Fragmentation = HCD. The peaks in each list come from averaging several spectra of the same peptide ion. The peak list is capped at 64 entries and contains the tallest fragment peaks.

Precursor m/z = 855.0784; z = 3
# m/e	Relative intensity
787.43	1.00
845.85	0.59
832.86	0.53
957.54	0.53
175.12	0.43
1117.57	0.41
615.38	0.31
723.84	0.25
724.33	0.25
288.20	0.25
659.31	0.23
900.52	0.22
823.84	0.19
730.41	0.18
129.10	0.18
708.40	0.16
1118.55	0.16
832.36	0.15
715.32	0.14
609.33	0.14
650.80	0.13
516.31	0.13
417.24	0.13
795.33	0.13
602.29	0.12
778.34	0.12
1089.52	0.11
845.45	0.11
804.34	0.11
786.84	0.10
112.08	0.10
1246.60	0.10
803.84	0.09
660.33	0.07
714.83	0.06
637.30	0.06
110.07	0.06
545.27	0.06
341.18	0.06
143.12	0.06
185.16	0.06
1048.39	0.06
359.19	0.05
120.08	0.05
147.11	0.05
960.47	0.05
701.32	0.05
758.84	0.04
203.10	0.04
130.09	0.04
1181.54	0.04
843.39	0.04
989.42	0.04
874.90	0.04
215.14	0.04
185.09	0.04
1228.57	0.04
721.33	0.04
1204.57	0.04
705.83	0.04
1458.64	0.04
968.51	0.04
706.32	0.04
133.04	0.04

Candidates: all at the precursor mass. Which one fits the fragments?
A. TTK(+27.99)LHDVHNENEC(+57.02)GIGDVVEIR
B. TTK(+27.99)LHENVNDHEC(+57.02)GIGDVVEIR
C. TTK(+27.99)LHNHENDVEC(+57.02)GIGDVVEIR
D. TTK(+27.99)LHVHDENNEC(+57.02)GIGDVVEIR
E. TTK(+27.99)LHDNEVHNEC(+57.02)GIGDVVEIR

Answer: D
Matched b and y ions per candidate: 20 for A, 18 for B, 18 for C, 23 for D and 19 for E.

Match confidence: highly likely
Alternatives: (+27.99)-TTKLHVHDENNEC(+57.02)GIGDVVEIR - less likely
Fragment matches (first sequence): 175.12: y1; 288.20: y2; 417.24: y3; 516.31: y4; 615.38: y5; 730.41: y6; 787.43: y7; 900.52: y8; 957.54: y9; 1117.57: y10; 1246.60: y11; 203.10: b2; 359.19: b3; 609.33: b5; 708.40: b6; 845.45: b7; 1089.52: b9; 545.27: b9++; 602.29: b10++; 659.31: b11++; 723.84: b12++; 803.84: b13++; 832.36: b14++; 185.09: b2-H2O; 341.18: b3-H2O; 650.80: b11-NH3++; 714.83: b12-H2O++; 715.32: b12-NH3++; 795.33: b13-NH3++; 823.84: b14-NH3++; 110.07: imm H; 133.04: imm C(cam); 724.33: b12++ 13C; 804.34: b13++ 13C